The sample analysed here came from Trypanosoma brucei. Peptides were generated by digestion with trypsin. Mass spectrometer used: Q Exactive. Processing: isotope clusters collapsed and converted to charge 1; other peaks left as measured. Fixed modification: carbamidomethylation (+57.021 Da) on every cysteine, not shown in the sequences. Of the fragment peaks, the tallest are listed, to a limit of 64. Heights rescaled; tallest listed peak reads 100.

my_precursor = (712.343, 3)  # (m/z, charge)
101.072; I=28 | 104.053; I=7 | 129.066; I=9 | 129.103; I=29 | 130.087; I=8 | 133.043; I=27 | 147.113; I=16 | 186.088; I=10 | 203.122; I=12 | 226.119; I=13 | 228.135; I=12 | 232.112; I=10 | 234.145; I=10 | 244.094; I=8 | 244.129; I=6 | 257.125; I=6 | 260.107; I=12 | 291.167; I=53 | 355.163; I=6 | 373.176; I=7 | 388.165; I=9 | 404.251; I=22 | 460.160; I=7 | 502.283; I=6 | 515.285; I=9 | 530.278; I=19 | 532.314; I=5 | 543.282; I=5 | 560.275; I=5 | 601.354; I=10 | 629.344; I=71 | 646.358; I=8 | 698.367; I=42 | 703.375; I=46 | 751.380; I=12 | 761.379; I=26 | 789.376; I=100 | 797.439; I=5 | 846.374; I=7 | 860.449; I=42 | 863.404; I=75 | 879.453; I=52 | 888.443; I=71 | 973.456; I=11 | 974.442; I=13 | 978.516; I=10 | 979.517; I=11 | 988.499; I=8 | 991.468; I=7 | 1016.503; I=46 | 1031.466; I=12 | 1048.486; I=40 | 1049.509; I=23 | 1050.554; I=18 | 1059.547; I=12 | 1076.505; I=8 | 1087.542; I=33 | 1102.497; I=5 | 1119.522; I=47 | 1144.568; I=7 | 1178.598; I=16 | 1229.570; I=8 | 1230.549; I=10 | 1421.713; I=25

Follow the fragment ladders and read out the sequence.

In neutral form, the 3+ precursor at m/z 712.343 has a mass of 2134.007 Da.

With water plus a proton (19.018) as the starting point, the y ladder from the C-terminus reads:
y1 147.113: +128.095 = K
y2 234.145: +87.032 = S
y3 291.167: +57.022 = G
y4 404.251: +113.084 = L/I
y5 532.314: +128.063 = Q
y6 646.358: +114.044 = N
y7 703.375: +57.017 = G
y8 863.404: +160.029 = C(+57.02)
y9 991.468: +128.064 = Q
y10 1048.486: +57.018 = G
y11 1119.522: +71.036 = A
From the end of the y ladder to the whole peptide (MH+): 1015.49 = residues not identified by this step

b ions, from the N-terminus, starting at a proton (1.007):
b? 530.278: +529.271 = residues not identified by this step
b? 629.344: +99.066 = V
b? 789.376: +160.032 = C(+57.02)
b? 888.443: +99.067 = V
b? 1016.503: +128.060 = Q
b? 1087.542: +71.039 = A
b? 1144.568: +57.026 = G

Putting the steps together: [529.271]VCVQAGQCGNQLGSK. This is not a full sequence. Each L may be isoleucine.

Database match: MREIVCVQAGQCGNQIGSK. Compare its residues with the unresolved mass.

MREI weighs 529.268, for the gap of 529.271.
Calculated mass 2134.008 Da; observed 2134.007 Da.

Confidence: very high, 99%
Ion assignments: 147.113 y1 | 234.145 y2 | 291.167 y3 | 404.251 y4 | 532.314 y5 | 646.358 y6 | 703.375 y7 | 863.404 y8 | 991.468 y9 | 1048.486 y10 | 1119.522 y11 | 530.278 b4 | 629.344 b5 | 789.376 b6 | 888.443 b7 | 1016.503 b8 | 1087.542 b9 | 1144.568 b10 | 129.103 y1-H2O | 130.087 y1-NH3 | 515.285 y5-NH3 | 846.374 y8-NH3 | 973.456 y9-H2O | 974.442 y9-NH3 | 1031.466 y10-NH3 | 1102.497 y11-NH3 | 1229.570 y12-H2O | 1230.549 y12-NH3 | 257.125 b4-NH3^2 | 502.283 a4 | 601.354 a5 | 761.379 a6 | 860.449 a7 | 1059.547 a9 | 129.066 internal AG | 186.088 internal GQ | 228.135 internal VQ | 232.112 internal VC-CO | 260.107 internal VC | 388.165 internal CVQ | 460.160 internal QCGN | 101.072 imm. Q | 104.053 imm. M | 133.043 imm. C(cam)